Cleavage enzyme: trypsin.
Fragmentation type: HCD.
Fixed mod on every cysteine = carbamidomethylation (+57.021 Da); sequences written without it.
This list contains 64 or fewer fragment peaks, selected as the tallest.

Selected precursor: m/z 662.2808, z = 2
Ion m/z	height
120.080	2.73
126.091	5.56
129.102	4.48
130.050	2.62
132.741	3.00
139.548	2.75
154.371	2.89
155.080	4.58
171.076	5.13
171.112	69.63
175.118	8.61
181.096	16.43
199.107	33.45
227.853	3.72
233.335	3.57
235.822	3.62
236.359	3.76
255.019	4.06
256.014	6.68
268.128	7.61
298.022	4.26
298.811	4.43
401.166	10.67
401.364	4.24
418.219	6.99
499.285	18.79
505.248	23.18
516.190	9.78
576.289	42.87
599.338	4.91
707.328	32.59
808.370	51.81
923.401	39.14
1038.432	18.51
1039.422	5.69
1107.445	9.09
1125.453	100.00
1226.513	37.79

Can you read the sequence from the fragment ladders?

The precursor is at m/z 662.2808, its charge is 2+, and its neutral mass is 1322.547 Da.

Stepping through the y ions from the C-terminus, beginning from water plus a proton (19.018):
y1 175.118: +156.100 = R
y3 418.219: +243.101 = a gap that may be D + Q, or E + N, or G + W (this step gives no order)
y4 505.248: +87.029 = S
y5 576.289: +71.041 = A
y6 707.328: +131.039 = M
y7 808.370: +101.042 = T
y8 923.401: +115.031 = D
y9 1038.432: +115.031 = perhaps D
y10 1125.453: +87.021 = S
y11 1226.513: +101.060 = T
Delta (MH+ - last y): 97.04 = P

b series, N-terminal residue first, counted from a proton (1.007):
b2 199.107: +198.100 = a gap that may be P + T (this step gives no order)
b4 401.166: +202.059 = a gap that may be A + M, or D + S (this step gives no order)
b5 516.190: +115.024 = D

From these steps alone: PTS[115.031 Da]DTMAS[243.101 Da]R.

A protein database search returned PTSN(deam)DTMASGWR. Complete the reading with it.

- N(deam): calculated 115.027, observed 115.031
- GW: calculated 243.101, observed 243.101
Peptide mass: 1322.556 Da (calculated).

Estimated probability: 99%
Fragment annotation: 171.112: a2; 175.118: y1; 181.096: b2-H2O; 199.107: b2; 268.128: b3-H2O; 401.166: b4; 418.219: y3; 505.248: y4; 516.190: b5; 576.289: y5; 707.328: y6; 808.370: y7; 923.401: y8; 1038.432: y9; 1107.445: y10-H2O; 1125.453: y10; 1226.513: y11